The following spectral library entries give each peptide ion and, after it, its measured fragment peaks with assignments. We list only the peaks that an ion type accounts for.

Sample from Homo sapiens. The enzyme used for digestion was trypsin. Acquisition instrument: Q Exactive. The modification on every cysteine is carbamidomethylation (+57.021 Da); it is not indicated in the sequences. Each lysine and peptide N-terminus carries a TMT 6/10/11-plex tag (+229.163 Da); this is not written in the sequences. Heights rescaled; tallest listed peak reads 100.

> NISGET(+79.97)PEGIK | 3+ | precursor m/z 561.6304
(230.170;82) [cleaved tag];
(284.123;7) [int PEG];
(316.218;7) [a1];
(344.212;46) [b1];
(376.275;100) [y1];
(429.302;19) [a2];
(457.296;34) [b2];
(489.359;17) [y2];
(526.320;5) [b3-H2O];
(544.327;34) [b3];
(546.380;61) [y3];
(583.339;8) [b4-H2O];
(601.350;38) [b4];
(657.412;20) [y4-H2O];
(675.422;24) [y4];
(702.397;17) [a5];
(730.392;28) [b5];
(772.474;9) [y5];
(813.429;37) [b6-H3PO4]
Match confidence: 0.99

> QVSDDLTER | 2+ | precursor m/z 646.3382
(112.086;6) [R-NH3 immonium];
(158.092;12) [y1-NH3];
(175.119;55) [y1];
(203.065;3) [int SD];
(203.101;6) [int TE-CO];
(230.170;100) [cleaved tag];
(231.097;8) [int TE];
(287.134;7) [y2-NH3];
(304.160;4) [y2];
(318.092;12) [int SDD];
(330.233;20) [a1];
(358.228;45) [b1];
(388.182;7) [y3-NH3];
(405.208;5) [y3];
(417.160;5) [int VSDD];
(429.301;5) [a2];
(457.296;17) [b2];
(500.281;3) [y4-H2O];
(501.264;3) [y4-NH3];
(518.292;61) [y4];
(544.328;8) [b3];
(633.318;33) [y5];
(659.354;22) [b4];
(748.345;3) [y6];
(757.352;3) [b5-NH3];
(774.381;77) [b5];
(835.377;11) [y7];
(887.466;10) [b6];
(934.446;12) [y8];
(970.501;4) [b7-H2O]
Match confidence: 0.99

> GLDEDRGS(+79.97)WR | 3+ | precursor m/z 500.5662
(112.087;29) [R-NH3 immonium];
(157.108;10) [y1-H2O];
(158.092;31) [y1-NH3];
(159.091;20) [W immonium];
(175.119;83) [y1];
(214.129;11) [int RG];
(227.066;8) [int DE-H2O];
(230.170;56) [cleaved tag];
(245.076;9) [int DE];
(259.196;13) [a1];
(287.191;32) [b1];
(322.174;27) [y5-H3PO4++];
(361.196;30) [y2];
(372.280;29) [a2];
(379.688;17) [y6-H3PO4++];
(400.275;37) [b2];
(430.221;8) [y3-H3PO4];
(444.208;10) [y7-H3PO4++];
(467.905;9) [prec-H3PO4+++];
(487.240;56) [y4-H3PO4];
(515.302;100) [b3];
(616.350;9) [a4];
(644.343;26) [b4];
(759.372;21) [b5]
Match confidence: 0.99

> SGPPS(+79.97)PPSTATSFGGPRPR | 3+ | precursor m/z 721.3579
(112.087;6) [R-NH3 immonium];
(120.081;9) [F immonium];
(155.081;7) [int GP];
(175.119;13) [y1];
(195.113;5) [int PP];
(230.170;46) [cleaved tag];
(255.145;7) [y2-NH3];
(272.171;16) [y2];
(289.207;11) [a1];
(317.202;24) [b1];
(346.229;10) [a2];
(356.212;6) [b2-H2O];
(374.223;100) [b2];
(471.276;27) [b3];
(622.341;13) [y6-NH3];
(637.350;54) [b5-H3PO4];
(639.367;9) [y6];
(665.845;10) [y13++];
(666.346;12) [y13++ iso1];
(688.698;10) [prec-H3PO4+++];
(705.861;8) [y14-NH3++];
(714.372;16) [y14++];
(769.410;8) [y7-NH3];
(856.440;12) [y8-NH3];
(873.469;8) [y8];
(957.489;11) [y9-NH3];
(974.514;7) [y9];
(1028.526;8) [y10-NH3];
(1129.573;6) [y11-NH3];
(1216.607;8) [y12-NH3];
(1313.660;12) [y13-NH3];
(1330.682;7) [y13]
Match confidence: 0.99

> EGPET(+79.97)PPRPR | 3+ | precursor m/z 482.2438
(112.087;10) [R-NH3 immonium];
(155.081;5) [int GP];
(158.092;6) [y1-NH3];
(175.119;37) [y1];
(230.170;41) [cleaved tag];
(254.161;14) [y2-H2O];
(255.144;19) [y2-NH3];
(263.166;13) [y4++];
(272.171;29) [y2];
(303.179;13) [y5-NH3++];
(311.692;45) [y5++];
(331.217;25) [a1];
(351.213;8) [int PPR];
(353.211;11) [y6-H3PO4++];
(359.212;28) [b1];
(388.238;7) [a2];
(411.245;9) [y3-NH3];
(416.233;100) [b2];
(449.583;30) [prec-H3PO4+++];
(494.769;16) [y9-H3PO4++];
(508.298;62) [y4-NH3];
(513.286;7) [b3];
(525.324;26) [y4];
(605.350;23) [y5-NH3];
(614.333;22) [a4];
(622.377;12) [y5];
(642.328;31) [b4];
(725.364;28) [b5-H3PO4]
Match confidence: 0.99